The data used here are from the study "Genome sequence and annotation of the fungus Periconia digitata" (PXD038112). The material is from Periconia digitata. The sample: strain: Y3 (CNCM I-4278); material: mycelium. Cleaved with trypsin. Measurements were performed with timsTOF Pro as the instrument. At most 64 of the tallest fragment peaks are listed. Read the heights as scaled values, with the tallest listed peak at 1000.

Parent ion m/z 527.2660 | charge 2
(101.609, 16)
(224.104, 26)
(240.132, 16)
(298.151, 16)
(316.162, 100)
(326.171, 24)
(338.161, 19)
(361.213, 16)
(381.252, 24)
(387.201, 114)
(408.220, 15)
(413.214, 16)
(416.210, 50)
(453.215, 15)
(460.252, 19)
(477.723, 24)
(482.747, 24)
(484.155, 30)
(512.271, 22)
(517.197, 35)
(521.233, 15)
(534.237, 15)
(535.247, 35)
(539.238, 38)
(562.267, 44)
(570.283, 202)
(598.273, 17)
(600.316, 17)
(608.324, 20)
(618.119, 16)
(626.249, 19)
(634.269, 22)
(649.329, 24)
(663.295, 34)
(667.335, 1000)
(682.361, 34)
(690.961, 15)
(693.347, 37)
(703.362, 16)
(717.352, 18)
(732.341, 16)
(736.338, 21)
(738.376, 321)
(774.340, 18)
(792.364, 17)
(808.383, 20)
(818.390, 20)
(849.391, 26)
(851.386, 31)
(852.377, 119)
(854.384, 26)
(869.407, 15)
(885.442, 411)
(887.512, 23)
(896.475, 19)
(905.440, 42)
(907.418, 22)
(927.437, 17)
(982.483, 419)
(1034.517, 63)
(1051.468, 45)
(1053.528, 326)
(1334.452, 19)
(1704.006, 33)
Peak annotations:
298.15,b3-H2O
316.16,b3
387.20,b4
413.21,PFAP internal
416.21,y4
482.75,y10-H2O++
521.23,PPGPGD internal
570.28,y6
649.33,y7-H2O
667.34,y7
717.35,b8-H2O
738.38,y8
885.44,y9
907.42,b10
982.48,y10
1053.53,prec
Ranking:
1) APFAPPGPGDK: 99%
Modified residues: none
Chemical formula: C49H72N12O14
Calculated monoisotopic mass: 1052.5291 Da
Intensity explained: 71%
Protein: protein kinase C (PDIGIT_LOCUS698, A0A9W4U1V7)
Observed mass: 1052.517 Da
Residues whose order the peaks leave open: P6-G7, P8-D10